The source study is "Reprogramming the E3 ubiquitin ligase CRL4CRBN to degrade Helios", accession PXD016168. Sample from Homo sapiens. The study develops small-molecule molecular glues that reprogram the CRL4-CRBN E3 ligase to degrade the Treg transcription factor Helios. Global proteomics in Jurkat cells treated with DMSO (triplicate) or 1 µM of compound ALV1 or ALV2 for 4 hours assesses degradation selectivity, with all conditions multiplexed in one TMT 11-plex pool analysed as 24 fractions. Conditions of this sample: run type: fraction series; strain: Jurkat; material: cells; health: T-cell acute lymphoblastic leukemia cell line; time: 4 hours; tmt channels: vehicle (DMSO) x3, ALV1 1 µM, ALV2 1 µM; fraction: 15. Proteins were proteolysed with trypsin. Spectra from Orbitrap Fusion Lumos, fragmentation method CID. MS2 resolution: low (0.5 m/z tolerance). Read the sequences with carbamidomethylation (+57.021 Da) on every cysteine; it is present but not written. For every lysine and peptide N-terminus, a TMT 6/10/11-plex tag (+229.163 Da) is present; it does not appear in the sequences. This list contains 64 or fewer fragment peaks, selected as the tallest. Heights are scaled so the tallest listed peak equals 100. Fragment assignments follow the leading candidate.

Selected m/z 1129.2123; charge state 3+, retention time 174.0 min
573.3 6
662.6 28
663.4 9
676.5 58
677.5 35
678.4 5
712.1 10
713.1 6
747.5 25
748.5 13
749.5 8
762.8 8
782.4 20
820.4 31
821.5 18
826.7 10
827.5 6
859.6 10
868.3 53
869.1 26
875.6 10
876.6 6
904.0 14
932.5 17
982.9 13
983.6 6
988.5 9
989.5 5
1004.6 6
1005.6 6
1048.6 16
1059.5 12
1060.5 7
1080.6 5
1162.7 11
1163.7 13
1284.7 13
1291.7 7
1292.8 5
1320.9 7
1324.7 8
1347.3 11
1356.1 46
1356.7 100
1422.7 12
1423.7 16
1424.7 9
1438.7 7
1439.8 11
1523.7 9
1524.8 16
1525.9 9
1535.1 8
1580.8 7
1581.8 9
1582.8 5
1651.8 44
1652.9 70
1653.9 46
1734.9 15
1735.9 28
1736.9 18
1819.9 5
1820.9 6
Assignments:
| m/z | ion |
|---|---|
| 676.5 | y6 |
| 747.5 | y7 |
| 875.6 | y8 |
| 1004.6 | y9 |
| 1162.7 | y11 |
| 1291.7 | y12 |
| 1438.7 | y13 |
| 1734.9 | y16 |
| 868.3 | y16²⁺ |
| 982.9 | y19²⁺ |
| 820.4 | b5 |
| 1080.6 | b7 |
| 662.6 | b9²⁺ |
| 1422.7 | b10 |
| 712.1 | b10²⁺ |
| 1523.7 | b11 |
| 1580.8 | b12 |
| 1651.8 | b13 |
| 1819.9 | b15 |
| 1356.1 | b23²⁺ |
| 748.5 | y7 13C |
| 821.5 | b5 13C |
| 876.6 | y8 13C |
| 1292.8 | y12 13C |
| 1581.8 | b12 13C |
| 1820.9 | b15 13C |
Proposed peptides:
* EFQDAPYNEVTGAPAQFEGTEQAPFLGSR, almost certain, 99%
Modified residues: only the fixed ones | Calculated mass: 3384.6102 Da | Precursor mass error: +1.5 ppm | Intensity explained: 42% | Measured neutral mass: 3384.615 Da | Stretches of unproven order: E1-A5, P6-Y7, N8-E9, P14-A15, G19-T20, P24-R29